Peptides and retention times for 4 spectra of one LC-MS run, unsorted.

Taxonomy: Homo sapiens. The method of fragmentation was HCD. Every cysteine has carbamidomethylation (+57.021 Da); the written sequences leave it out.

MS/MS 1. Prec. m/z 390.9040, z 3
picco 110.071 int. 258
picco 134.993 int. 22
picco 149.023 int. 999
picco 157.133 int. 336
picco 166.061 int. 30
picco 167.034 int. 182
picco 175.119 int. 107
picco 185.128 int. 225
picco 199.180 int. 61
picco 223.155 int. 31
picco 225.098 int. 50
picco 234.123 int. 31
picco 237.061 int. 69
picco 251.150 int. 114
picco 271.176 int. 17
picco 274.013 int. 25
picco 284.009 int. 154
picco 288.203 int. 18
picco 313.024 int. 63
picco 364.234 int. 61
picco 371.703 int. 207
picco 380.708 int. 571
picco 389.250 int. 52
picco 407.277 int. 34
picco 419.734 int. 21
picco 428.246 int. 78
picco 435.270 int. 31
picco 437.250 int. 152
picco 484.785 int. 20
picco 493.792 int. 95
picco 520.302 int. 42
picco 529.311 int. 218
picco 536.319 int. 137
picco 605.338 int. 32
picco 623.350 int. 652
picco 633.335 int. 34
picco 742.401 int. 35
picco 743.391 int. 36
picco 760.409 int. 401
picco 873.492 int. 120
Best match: LALLHSFTIR (99%)
Peaks accounted for: imm H at 110.07, a2 at 157.13, y1 at 175.12, b2 at 185.13, internal LH-CO at 223.16, internal HS at 225.10, internal LH at 251.15, y2-NH3 at 271.18, y2 at 288.20, internal LLH at 364.23, y6-H2O^2 at 371.70, y6^2 at 380.71, y3 at 389.25, y7-H2O^2 at 428.25, internal ALLH at 435.27, y7^2 at 437.25, y8-H2O^2 at 484.79, y8^2 at 493.79, y9-H2O^2 at 520.30, y9^2 at 529.31, y4 at 536.32, y5-H2O at 605.34, y5 at 623.35, y6-H2O at 742.40, y6 at 760.41, y7 at 873.49
Recorded at 53.2 min

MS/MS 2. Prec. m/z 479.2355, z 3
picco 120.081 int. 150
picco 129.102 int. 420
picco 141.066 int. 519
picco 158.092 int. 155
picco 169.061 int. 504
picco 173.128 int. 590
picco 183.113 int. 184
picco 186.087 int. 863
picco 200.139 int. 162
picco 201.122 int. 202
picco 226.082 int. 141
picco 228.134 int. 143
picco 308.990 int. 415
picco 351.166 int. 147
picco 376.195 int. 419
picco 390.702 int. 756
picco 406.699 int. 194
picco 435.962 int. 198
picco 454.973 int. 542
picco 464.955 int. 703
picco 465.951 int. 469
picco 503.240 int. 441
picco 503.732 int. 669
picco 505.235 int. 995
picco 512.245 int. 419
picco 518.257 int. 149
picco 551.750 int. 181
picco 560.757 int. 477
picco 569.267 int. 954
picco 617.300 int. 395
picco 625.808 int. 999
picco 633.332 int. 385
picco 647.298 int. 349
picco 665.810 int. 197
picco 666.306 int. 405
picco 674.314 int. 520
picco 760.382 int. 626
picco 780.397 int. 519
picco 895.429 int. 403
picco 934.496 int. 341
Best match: ANLNQDFKENSR (99%)
Peaks accounted for: imm F at 120.08, a2 at 158.09, b2-NH3 at 169.06, b2 at 186.09, internal NL-CO at 200.14, internal NL at 228.13, y3 at 376.20, y6^2 at 390.70, y8-H2O^2 at 503.24, y8-NH3^2 at 503.73, y4 at 505.24, y8^2 at 512.25, y9-NH3^2 at 560.76, y9^2 at 569.27, y10-NH3^2 at 617.30, y10^2 at 625.81, y5 at 633.33, y11-NH3^2 at 674.31, y6 at 780.40, y7 at 895.43
Recorded at 31.5 min

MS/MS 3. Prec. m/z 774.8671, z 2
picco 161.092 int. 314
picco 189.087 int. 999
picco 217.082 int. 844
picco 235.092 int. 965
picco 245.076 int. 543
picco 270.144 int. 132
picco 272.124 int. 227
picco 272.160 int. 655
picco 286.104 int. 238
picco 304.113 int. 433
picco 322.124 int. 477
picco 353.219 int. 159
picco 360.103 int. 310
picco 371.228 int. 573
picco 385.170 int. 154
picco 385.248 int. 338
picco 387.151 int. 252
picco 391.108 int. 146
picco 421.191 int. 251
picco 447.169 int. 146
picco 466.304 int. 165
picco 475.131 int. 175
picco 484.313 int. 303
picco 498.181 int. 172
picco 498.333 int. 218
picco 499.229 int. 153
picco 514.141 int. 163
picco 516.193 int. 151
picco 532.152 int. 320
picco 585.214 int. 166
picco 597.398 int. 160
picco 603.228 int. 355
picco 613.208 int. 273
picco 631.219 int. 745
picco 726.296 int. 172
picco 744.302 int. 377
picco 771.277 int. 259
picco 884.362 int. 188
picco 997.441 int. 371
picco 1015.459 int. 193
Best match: DEDDGVILSAIVSTD (99%)
Peaks accounted for: internal ST-CO at 161.09, internal ST at 189.09, a2 at 217.08, y2 at 235.09, b2 at 245.08, internal DGV at 272.12, internal LSA at 272.16, y3-H2O at 304.11, y3 at 322.12, b3 at 360.10, internal SAIV at 371.23, internal DDGV at 387.15, y4 at 421.19, b4 at 475.13, b5-H2O at 514.14, b5 at 532.15, a6 at 603.23, b6-H2O at 613.21, b6 at 631.22, b7-H2O at 726.30, b7 at 744.30, b10-H2O at 997.44, b10 at 1015.46
Recorded at 65.3 min

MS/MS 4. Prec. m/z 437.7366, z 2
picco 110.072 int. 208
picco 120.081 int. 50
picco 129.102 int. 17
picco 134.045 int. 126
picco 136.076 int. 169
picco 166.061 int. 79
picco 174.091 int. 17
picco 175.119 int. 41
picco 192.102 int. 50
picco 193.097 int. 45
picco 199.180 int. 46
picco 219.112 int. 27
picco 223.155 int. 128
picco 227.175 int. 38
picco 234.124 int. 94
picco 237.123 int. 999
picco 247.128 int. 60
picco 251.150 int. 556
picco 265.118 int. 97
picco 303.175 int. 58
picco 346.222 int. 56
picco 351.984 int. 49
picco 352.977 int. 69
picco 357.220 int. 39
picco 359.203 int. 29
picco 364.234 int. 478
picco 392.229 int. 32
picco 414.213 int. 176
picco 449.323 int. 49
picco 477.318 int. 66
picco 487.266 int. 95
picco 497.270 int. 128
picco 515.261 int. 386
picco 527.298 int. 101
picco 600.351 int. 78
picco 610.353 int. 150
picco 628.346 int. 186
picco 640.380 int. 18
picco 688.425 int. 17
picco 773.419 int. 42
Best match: TYIHIID (99%)
Peaks accounted for: imm H at 110.07, y1 at 134.05, imm Y at 136.08, internal II-CO at 199.18, internal IH-CO at 223.16, internal II at 227.18, a2 at 237.12, y2 at 247.13, internal IH at 251.15, b2 at 265.12, internal IHI at 364.23, internal YIH at 414.21, internal IHII at 477.32, a4 at 487.27, y4 at 497.27, b4 at 515.26, internal YIHI at 527.30, a5 at 600.35, y5 at 610.35, b5 at 628.35, y6 at 773.42
Recorded at 45.9 min